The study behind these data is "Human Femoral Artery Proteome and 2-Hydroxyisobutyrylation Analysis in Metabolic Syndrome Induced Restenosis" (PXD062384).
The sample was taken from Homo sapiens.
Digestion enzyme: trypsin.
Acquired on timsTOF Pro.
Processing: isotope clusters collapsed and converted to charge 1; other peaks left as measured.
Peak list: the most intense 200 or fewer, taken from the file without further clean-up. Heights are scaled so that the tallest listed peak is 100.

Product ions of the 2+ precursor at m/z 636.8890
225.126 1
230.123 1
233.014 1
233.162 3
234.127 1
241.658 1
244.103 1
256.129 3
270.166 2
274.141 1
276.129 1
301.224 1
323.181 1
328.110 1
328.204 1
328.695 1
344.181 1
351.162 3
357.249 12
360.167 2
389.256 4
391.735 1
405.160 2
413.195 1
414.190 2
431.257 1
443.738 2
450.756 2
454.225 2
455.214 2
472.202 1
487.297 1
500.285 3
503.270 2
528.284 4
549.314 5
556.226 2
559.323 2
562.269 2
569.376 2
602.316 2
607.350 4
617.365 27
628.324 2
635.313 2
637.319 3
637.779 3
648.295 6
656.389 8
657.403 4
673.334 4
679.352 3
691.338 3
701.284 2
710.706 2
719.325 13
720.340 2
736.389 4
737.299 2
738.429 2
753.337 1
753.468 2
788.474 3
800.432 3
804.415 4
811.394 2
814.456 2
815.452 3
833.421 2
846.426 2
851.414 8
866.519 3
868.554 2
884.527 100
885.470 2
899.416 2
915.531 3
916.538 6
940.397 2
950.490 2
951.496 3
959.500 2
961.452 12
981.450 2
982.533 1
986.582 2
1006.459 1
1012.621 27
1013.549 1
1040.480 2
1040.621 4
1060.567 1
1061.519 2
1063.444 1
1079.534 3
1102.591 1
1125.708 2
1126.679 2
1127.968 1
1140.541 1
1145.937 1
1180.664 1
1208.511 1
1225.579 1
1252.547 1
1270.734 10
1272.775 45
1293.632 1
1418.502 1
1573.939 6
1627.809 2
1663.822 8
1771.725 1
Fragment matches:
884.527 y8
1272.775 precursor
617.365 y5
1012.621 y9
357.249 y3
916.538 b8
528.284 PGIPY internal
389.256 b3
233.162 a2
753.468 b7
1126.679 b10
1125.708 y10
Best candidate: FLKPGIPYPIK - high, 99%
Formula: C65H101N13O13; Calculated monoisotopic mass: 1271.7642 Da; Matched intensity: 49%; Backbone bonds with an ion: 7 of 10; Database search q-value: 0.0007; Species: Homo sapiens